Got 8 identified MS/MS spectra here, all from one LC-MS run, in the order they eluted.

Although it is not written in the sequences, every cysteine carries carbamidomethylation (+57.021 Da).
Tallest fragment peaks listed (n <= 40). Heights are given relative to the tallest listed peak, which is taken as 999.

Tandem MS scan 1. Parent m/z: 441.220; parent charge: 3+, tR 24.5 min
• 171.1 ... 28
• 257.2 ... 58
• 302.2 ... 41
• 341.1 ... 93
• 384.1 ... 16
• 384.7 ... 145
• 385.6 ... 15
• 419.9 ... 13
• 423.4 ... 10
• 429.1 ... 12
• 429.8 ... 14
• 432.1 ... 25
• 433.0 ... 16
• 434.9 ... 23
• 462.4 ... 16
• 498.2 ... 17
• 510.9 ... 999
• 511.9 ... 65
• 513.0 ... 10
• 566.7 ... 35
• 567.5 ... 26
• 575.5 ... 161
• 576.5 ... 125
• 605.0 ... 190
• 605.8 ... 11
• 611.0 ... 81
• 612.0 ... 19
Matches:
* IGMPGNAAHPNSR 0.90
Monoisotopic mass: 1320.6357 Da; Share of listed intensity explained: 66%
Peak identities:
171.1	b2
302.2	b3
341.1	y6++ or y10+++
384.7	y11+++
510.9	y10++
605.0	y12++

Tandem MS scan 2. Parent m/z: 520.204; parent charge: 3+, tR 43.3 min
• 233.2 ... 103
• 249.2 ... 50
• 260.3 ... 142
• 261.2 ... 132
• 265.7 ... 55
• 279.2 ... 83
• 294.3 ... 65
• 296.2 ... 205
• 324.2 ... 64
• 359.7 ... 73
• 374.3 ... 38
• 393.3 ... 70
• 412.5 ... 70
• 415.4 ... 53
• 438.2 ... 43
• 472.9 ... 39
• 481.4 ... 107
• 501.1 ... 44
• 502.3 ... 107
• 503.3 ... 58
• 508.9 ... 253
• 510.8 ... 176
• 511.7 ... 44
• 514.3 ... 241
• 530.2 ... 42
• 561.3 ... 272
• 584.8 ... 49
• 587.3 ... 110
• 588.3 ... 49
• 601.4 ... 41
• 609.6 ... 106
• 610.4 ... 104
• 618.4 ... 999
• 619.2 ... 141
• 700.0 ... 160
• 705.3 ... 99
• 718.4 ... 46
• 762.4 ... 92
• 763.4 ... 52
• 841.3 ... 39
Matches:
* CYNCNEMGHFAR 0.99
Monoisotopic mass: 1557.5911 Da; Share of listed intensity explained: 56%; From protein: CCHC-type domain-containing protein (A0A8W8M8M9)
Peak identities:
265.7	y4++
294.3	y5++
296.2	a2
324.2	b2
359.7	y6++
393.3	y3
438.2	b3
481.4	y8++
514.3	precursor-H2O+++
530.2	y4
561.3	y9++
587.3	y5
588.3	y5 isotope
618.4	y10++
700.0	y11++
718.4	y6
841.3	b6

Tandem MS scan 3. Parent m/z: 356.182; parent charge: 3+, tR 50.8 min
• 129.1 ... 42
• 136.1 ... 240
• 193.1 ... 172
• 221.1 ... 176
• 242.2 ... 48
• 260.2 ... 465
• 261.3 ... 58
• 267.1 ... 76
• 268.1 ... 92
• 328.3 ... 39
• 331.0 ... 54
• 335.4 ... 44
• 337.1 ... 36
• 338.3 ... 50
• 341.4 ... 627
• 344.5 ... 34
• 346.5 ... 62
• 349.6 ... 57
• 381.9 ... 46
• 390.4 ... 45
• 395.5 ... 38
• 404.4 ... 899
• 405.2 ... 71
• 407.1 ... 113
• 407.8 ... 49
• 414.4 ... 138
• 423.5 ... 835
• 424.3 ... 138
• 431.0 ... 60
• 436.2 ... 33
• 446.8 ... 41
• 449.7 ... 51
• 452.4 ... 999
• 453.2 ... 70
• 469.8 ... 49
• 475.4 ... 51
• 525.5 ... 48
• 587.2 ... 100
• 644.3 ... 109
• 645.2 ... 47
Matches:
* YGWREDLK 0.98
Monoisotopic mass: 1065.5243 Da; Share of listed intensity explained: 62%; From protein: Uncharacterized protein (A0A8W8KRI6)
Peak identities:
129.1	y1-H2O
136.1	imm Y
193.1	a2
221.1	b2
242.2	y2-H2O
260.2	y2
404.4	b6++
407.1	b3
423.5	y6++
452.4	y7++

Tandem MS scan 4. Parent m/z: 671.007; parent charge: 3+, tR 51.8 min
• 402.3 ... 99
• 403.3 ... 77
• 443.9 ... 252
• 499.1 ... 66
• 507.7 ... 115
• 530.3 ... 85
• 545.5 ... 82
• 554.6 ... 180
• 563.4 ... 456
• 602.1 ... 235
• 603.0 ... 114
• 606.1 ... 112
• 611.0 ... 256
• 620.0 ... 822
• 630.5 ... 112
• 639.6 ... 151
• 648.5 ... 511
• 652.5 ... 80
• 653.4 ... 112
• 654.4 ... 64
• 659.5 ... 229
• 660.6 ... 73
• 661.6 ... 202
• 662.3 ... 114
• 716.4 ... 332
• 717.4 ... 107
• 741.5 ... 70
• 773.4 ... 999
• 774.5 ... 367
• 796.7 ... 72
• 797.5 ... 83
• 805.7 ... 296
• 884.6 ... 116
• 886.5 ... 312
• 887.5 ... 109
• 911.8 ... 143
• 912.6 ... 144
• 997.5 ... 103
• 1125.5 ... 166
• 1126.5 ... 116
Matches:
* STSSSHPISIQIGGEQPSAK 0.99
Monoisotopic mass: 2010.0018 Da; Share of listed intensity explained: 79%
Peak identities:
402.3	y4
443.9	y9++
507.7	y10++
530.3	y5
563.4	b11++
611.0	b12-H2O++
620.0	b12++
639.6	b13-H2O++
648.5	b13++
659.5	y6
660.6	y6 isotope
716.4	y7
717.4	y7 isotope
741.5	b15++
773.4	y8
774.5	y8 isotope
796.7	b16-H2O++
797.5	b8
805.7	b16++
884.6	b9
886.5	y9
887.5	y9 isotope
911.8	y18++
997.5	b10
1125.5	b11
1126.5	b11 isotope

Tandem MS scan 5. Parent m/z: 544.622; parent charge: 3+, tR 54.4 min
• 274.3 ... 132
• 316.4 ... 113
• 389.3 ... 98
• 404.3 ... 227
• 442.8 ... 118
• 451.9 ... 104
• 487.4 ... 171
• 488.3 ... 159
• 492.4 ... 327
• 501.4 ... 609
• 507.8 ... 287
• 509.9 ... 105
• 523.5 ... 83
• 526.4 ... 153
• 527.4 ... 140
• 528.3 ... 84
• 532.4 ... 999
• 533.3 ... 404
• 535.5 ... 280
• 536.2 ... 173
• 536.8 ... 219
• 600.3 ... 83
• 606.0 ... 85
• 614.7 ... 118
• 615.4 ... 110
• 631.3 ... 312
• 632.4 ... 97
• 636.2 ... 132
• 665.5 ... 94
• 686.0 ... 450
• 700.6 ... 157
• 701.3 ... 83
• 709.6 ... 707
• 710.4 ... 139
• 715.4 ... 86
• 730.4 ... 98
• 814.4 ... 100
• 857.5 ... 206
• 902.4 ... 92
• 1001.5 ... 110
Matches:
* TLTSHFSQVVQTQR 0.99
Monoisotopic mass: 1630.8427 Da; Share of listed intensity explained: 56%
Peak identities:
316.4	y5++ or b3
404.3	y3
442.8	b8-H2O++
451.9	b8++
492.4	b9-H2O++
501.4	b9++
532.4	y4
533.3	y4 isotope
606.0	b11-H2O++
631.3	y5
632.4	y5 isotope
665.5	b12++
700.6	y12-H2O++
709.6	y12++
730.4	y6
902.4	b8
1001.5	b9

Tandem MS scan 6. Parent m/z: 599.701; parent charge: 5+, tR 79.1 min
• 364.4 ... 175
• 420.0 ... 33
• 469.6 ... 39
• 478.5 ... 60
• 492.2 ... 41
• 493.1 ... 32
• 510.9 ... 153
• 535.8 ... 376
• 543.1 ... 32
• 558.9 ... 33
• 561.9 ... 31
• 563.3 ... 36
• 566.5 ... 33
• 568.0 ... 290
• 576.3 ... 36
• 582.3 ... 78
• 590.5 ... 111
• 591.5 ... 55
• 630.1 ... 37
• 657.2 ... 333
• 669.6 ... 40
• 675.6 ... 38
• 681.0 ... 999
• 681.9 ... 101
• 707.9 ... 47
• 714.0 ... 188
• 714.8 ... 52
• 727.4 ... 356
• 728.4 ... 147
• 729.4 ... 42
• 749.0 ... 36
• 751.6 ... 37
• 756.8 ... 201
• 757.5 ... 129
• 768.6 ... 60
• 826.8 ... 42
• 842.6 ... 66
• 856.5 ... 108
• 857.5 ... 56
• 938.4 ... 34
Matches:
* HELVHSGYVGGSDYKNPGAAVEPLCLPK 0.90
Monoisotopic mass: 2993.4705 Da; Share of listed intensity explained: 53%
Peak identities:
364.4	y6++
657.2	b19+++
681.0	b20+++
714.0	b21+++
727.4	y6
728.4	y6 isotope
756.8	b22+++
856.5	y7
857.5	y7 isotope

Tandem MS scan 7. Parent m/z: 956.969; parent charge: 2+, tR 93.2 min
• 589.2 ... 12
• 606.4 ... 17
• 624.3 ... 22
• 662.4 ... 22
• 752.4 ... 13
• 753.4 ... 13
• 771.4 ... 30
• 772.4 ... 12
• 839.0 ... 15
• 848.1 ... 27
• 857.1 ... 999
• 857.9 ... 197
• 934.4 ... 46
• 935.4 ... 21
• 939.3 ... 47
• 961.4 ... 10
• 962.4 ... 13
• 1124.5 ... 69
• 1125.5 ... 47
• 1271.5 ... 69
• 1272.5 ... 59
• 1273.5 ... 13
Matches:
* SIPGSTVFYPSDAVSTER 0.90
Monoisotopic mass: 1911.9214 Da; Share of listed intensity explained: 80%
Peak identities:
624.3	b7-H2O
662.4	y6
771.4	b8-H2O
772.4	b8-H2O isotope
848.1	y16-H2O++
857.1	y16++
934.4	b9-H2O
935.4	b9-H2O isotope
1124.5	y10
1125.5	y10 isotope
1271.5	y11
1272.5	y11 isotope

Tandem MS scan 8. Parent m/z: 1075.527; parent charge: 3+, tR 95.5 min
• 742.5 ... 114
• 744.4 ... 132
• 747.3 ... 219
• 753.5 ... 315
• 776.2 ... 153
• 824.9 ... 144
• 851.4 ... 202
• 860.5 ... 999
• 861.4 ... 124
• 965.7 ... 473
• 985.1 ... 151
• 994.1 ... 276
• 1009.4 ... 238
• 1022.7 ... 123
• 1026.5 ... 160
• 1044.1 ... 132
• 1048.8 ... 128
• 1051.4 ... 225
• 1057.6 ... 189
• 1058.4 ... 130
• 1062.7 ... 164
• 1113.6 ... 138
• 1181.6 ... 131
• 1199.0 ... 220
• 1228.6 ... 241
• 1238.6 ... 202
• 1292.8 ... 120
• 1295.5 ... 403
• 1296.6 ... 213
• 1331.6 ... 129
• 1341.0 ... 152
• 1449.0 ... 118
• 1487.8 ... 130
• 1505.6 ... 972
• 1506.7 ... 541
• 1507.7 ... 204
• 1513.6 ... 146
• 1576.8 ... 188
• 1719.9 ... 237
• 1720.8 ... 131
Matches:
* KAEQALTSGNLDKEYAPIGGTPEFCLESAK 0.90
Monoisotopic mass: 3223.5707 Da; Share of listed intensity explained: 76%; From protein: Aspartate aminotransferase, mitochondrial (CGI_10027059, K1R083)
Peak identities:
742.5	b7
753.5	y14++
824.9	b15++
851.4	b16-H2O++
860.5	b16++
965.7	b18++
985.1	b19-H2O++
994.1	b19++
1009.4	y28+++
1022.7	b20++
1113.6	b11
1181.6	y10
1199.0	y22++
1228.6	b12
1238.6	y11
1292.8	y24++
1295.5	y12
1296.6	y12 isotope
1449.0	y27++
1487.8	y14-H2O
1505.6	y14
1506.7	y14 isotope
1513.6	y28++
1576.8	y15
1719.9	b16
1720.8	b16 isotope

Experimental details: The sample comes from Magallana gigas. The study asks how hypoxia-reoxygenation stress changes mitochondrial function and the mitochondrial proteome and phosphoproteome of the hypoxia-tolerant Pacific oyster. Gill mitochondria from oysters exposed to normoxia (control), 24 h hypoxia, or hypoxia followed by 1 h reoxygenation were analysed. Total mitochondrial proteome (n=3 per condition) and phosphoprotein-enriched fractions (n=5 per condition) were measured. Experimental condition: material: gill mitochondria; extract: phosphoprotein-enriched mitochondrial proteins. Digestion: trypsin. How were the ions fragmented? By CID. Expect fragment mass errors of up to 0.5 m/z.